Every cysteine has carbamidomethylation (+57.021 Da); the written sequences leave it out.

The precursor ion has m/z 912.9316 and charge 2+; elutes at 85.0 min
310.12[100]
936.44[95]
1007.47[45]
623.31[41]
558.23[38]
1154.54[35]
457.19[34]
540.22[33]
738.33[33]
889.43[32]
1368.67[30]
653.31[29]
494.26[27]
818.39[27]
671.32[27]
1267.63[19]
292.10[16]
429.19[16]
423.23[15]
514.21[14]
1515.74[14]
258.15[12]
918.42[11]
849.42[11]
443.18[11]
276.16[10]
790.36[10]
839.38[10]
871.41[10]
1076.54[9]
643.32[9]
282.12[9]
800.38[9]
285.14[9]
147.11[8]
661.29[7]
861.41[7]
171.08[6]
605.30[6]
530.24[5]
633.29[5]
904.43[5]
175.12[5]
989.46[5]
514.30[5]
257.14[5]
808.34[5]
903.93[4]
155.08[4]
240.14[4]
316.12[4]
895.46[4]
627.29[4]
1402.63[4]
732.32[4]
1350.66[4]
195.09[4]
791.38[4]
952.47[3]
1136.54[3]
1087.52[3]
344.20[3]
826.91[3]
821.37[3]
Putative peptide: DGHFTLFAPTN[Deamidated]EAFEK
Certainty: very high
Bond coverage: 14 of 15 | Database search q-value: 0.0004 | From protein: Periostin (POSTN, Q15063) | Location: 266-281 | Observed mass: 1823.849 Da | Order not shown by the fragments: D1-G2
Peak labels: y1 (147.11), internal GH (195.09), internal HF-CO (257.14), y2-H2O (258.15), y2 (276.16), a3 (282.12), internal HF (285.14), b3-H2O (292.10), b3 (310.12), internal N[Deamidated]EA (316.12), y3 (423.23), a4 (429.19), internal PTN[Deamidated]E (443.18), b4 (457.19), y4 (494.26), internal PTN[Deamidated]EA (514.21), a5 (530.24), b5-H2O (540.22), b5 (558.23), y5-H2O (605.30), y5 (623.31), b6-H2O (653.31), internal PTN[Deamidated]EAF (661.29), b6 (671.32), y6 (738.33), b7-H2O (800.38), b7 (818.39), y7-H2O (821.37), y14++ (826.91), y7 (839.38), b8-H2O (871.41), b8 (889.43), prec-H2O++ (903.93), prec-H2O++ iso1 (904.43), y8-H2O (918.42), y8 (936.44), y9-H2O (989.46), y9 (1007.47), b10 (1087.52), y10-H2O (1136.54), y10 (1154.54), y11 (1267.63), y12-H2O (1350.66), y12 (1368.67), b13 (1402.63), y13 (1515.74)

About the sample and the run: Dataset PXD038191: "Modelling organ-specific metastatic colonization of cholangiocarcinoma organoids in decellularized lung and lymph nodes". Organism: Homo sapiens. Sample conditions: material: decellularized lung tissue. Cleaved with trypsin. The spectra come from Orbitrap Fusion Lumos, and fragmentation was by HCD.